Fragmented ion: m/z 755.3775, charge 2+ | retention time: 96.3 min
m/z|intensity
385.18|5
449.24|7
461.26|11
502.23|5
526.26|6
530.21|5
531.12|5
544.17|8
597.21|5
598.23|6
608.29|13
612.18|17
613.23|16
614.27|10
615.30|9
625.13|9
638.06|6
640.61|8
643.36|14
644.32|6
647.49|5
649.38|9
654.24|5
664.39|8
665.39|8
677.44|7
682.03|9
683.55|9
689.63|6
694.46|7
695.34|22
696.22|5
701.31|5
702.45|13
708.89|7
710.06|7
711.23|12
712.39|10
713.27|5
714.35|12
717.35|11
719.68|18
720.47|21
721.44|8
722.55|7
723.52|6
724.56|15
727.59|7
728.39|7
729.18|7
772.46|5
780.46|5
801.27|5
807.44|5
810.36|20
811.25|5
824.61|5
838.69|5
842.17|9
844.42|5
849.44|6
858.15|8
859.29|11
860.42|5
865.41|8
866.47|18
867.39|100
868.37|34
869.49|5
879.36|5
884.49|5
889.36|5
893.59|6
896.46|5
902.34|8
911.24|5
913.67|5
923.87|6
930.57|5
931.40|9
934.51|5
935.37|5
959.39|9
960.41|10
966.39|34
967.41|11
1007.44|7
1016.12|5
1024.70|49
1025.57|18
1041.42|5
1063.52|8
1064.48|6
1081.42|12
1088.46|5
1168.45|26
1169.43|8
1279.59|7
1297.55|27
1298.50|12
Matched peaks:
461.26  y(3)
608.29  y(4)
695.34  y(5)
810.36  y(6)
867.39  y(7)
966.39  y(8)
1081.42  y(9)
1168.45  y(10)
1297.55  y(11)
649.38  y(11)++
544.17  b(5)
643.36  b(6)
902.34  b(9)
849.44  y(7)-H2O
1063.52  y(9)-H2O
1279.59  y(11)-H2O
526.26  b(5)-H2O
644.32  b(6) isotope
696.22  y(5) isotope
811.25  y(6) isotope
868.37  y(7) isotope
967.41  y(8) isotope
1169.43  y(10) isotope
1298.50  y(11) isotope
Sequence: IVESDVGDSFYIR[+10.0083], very strong, 99%
PTMs: a heavy SILAC label on R13
Monoisotopic mass: 1508.7386 Da
Precursor mass error: +1.2 ppm
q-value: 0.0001
Protein: Tight junction protein 1 (TJP1, Q07157)
Protein positions: 510-522
Taxon: Homo sapiens
Residues whose order the peaks leave open: I1-V2, Y11-R13

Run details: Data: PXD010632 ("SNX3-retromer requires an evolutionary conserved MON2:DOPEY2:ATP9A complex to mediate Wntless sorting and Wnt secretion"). The sample originates from Homo sapiens. Recorded for this sample: strain: RPE-1; material: cell lysate; extract: GFP nanotrap immunoprecipitation; silac channels: GFP (light), GFP-SNX3 (medium), GFP-SNX12 (heavy). The enzyme used for digestion was trypsin. Instrument = LTQ Orbitrap Velos; fragmentation = CID. Expect fragment mass errors of up to 0.5 m/z.